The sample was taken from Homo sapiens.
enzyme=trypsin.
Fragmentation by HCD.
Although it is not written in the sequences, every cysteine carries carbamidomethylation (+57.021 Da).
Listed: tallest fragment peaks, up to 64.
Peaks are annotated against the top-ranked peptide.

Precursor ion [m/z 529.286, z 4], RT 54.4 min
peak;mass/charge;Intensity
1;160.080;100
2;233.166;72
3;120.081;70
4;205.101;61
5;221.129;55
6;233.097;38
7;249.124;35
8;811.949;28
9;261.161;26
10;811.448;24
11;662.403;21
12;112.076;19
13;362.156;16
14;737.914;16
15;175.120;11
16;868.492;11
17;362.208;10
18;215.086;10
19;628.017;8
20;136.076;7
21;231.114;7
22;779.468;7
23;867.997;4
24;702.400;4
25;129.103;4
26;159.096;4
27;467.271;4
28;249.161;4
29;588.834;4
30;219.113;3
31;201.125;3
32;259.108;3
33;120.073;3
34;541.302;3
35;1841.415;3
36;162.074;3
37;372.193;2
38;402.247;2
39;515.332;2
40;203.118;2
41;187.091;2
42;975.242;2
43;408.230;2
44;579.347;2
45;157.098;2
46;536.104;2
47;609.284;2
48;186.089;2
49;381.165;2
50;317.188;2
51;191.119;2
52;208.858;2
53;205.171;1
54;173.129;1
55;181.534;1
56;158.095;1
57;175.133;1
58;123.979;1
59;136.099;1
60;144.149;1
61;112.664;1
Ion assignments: 120.081 imm. F, 158.095 y1-NH3, 175.120 y1, 186.089 internal AN, 191.119 internal FA-CO, 205.101 a2, 215.086 b2-H2O, 219.113 internal FA, 221.129 internal TF-CO, 231.114 internal TF-H2O, 233.097 b2, 233.166 internal FL-CO, 249.124 internal TF, 261.161 internal FL, 362.156 b3-H2O, 362.208 internal TFL, 402.247 y3, 408.230 internal FLF, 467.271 y7++, 515.332 y4, 541.302 y13+++, 588.834 y9++, 628.017 y15+++, 662.403 y5, 702.400 y11++, 737.914 y12++, 811.448 y13++, 811.949 y13++ isotope, 867.997 y14++
Candidate peptides:
1) MTFLFANLKDRDFLVQR (99%)
Molecular formula: C97H152N26O25S
Theoretical neutral mass: 2113.1143 Da
Precursor neutral mass: 2113.115 Da